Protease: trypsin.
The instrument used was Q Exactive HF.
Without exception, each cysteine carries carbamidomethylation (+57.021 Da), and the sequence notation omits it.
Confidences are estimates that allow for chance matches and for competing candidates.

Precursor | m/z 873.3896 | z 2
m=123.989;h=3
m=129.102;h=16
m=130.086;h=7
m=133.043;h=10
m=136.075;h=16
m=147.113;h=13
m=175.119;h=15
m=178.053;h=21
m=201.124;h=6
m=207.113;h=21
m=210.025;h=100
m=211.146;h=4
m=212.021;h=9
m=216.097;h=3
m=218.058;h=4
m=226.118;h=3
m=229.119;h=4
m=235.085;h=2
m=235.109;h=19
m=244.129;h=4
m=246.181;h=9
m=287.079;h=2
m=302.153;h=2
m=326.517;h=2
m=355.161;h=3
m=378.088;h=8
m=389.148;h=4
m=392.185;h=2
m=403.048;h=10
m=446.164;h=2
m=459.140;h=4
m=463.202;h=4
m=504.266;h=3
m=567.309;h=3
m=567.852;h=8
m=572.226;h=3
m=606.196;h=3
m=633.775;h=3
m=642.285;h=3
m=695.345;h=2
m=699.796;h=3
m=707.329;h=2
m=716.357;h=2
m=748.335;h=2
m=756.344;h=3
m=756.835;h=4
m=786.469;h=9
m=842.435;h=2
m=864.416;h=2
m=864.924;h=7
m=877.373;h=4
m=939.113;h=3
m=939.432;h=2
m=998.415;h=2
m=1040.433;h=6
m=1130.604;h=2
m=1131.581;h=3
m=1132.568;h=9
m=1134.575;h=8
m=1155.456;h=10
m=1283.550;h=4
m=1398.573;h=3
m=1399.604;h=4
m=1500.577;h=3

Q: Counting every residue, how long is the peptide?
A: The peptide has 14 residues.

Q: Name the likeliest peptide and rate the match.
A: AYLDKDYEEDEEVK [high, 99%]

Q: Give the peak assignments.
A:
mz,ion
147.113,y1
246.181,y2
504.266,y4
748.335,y6
877.373,y7
1040.433,y8
1155.456,y9
1283.550,y10
642.285,y10²⁺
1398.573,y11
699.796,y11²⁺
756.344,y12²⁺
235.109,b2
1500.577,b12
129.102,y1-H2O
130.086,y1-NH3
633.775,y10-NH3²⁺
207.113,a2
136.075,imm(Y)

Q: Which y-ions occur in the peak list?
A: y1, y2, y4, y6, y7, y8, y9, y10, y11 and y12.

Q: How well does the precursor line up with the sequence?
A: Computed m/z 873.3912, giving -1.9 ppm error.

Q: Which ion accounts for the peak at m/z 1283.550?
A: The ion y10 gives the peak at m/z 1283.550; it corresponds to the last 10 residues (KDYEEDEEVK), charge 1+.